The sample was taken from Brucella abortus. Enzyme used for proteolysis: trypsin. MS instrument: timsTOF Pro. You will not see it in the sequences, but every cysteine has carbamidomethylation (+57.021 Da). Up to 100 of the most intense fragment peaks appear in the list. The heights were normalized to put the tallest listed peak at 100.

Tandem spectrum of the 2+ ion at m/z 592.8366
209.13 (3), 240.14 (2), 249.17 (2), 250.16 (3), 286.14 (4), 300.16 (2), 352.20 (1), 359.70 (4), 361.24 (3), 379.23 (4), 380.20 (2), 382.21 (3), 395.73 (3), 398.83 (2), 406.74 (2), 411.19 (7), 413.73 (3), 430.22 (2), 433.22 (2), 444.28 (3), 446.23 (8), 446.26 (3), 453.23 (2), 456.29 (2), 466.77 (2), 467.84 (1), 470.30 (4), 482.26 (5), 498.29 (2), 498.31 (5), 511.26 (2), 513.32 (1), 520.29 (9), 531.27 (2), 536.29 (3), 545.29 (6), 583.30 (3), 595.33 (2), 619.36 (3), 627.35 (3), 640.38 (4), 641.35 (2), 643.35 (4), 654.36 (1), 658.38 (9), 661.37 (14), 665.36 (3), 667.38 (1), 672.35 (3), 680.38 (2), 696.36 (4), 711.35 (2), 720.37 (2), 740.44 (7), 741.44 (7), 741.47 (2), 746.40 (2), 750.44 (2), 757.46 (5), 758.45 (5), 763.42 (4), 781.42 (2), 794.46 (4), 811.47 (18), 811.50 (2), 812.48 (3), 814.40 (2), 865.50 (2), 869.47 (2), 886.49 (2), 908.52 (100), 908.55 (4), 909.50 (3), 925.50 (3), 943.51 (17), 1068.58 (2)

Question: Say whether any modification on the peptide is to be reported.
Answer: Negative.

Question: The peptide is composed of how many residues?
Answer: It contains 10 residues.

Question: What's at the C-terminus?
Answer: Residue: lysine (K).

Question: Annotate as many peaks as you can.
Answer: 361.24: y3 +LTK, 498.31: y4 +H, 627.35: y5 +E, 740.44: y6 +L, 811.47: y7 +A, 908.52: y8 +P, 536.29: y9(2+) +Y, 352.20: internal HLT, 661.37: internal PALEHL

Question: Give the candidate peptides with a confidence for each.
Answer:
* LYPALEHLTK	99%
Apparently also in the isolation window: EIGEVLVDSPK (2+, m/z 593.32): 300.16: b3, 446.23: y4, 545.29: y5, 658.38: y6, 886.49: y8, 943.51: y9